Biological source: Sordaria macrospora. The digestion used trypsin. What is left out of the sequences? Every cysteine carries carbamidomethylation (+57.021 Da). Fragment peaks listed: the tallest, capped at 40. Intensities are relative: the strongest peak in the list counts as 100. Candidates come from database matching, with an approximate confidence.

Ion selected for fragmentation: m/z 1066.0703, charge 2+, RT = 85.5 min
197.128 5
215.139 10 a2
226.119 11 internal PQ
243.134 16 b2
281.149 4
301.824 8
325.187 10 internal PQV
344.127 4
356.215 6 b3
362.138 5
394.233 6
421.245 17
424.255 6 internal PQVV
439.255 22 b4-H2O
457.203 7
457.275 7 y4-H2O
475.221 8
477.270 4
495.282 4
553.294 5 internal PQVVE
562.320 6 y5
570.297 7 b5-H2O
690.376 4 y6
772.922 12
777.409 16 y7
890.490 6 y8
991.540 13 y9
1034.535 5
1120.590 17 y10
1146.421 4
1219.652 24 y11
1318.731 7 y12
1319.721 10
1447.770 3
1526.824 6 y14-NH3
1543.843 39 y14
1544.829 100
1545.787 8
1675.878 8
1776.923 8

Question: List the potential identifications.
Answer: ELITMPQVVETLSQSQSIK
Match confidence: near certain, 99%